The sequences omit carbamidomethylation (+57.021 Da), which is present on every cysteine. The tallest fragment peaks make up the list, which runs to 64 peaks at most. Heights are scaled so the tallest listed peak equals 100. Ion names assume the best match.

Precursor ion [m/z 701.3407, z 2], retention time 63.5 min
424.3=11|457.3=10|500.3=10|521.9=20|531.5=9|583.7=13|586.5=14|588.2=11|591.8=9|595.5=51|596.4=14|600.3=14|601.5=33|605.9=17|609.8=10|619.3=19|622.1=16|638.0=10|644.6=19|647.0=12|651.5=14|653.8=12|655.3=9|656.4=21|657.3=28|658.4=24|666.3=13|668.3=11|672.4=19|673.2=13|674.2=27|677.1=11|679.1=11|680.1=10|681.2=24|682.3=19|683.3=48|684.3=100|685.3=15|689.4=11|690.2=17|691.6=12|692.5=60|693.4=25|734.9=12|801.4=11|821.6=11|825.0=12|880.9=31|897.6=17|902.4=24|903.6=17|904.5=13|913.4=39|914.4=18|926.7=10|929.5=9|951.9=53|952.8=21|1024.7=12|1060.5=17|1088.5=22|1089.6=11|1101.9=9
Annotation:
mz,ion
424.3,y3 +M(diox)NK
672.4,y5 +TF
801.4,y6 +E
902.4,y7 +T
1088.5,y8 +W
500.3,b4
601.5,b5 or y9 2+
692.5,p-H2O 2+
903.6,y7 iso1
1089.6,y8 iso1
Plausible peptides:
  SLLWTETFM(diox)NK, low

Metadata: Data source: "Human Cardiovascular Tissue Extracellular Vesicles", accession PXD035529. The study characterises the proteome of tissue-entrapped extracellular vesicles from human cardiovascular tissues to understand their role in vascular and valvular calcification. Vesicles were isolated from carotid arteries (endarterectomy tissue) and aortic valves, both normal and diseased, by enzymatic digestion, serial ultracentrifugation and density-gradient separation. Experimental condition: organism: Homo sapiens; material: aortic valve tissue extracellular vesicles. Protease: trypsin. Spectra from Orbitrap Fusion Lumos, fragmentation method CID. MS2 resolution: low (0.5 m/z tolerance).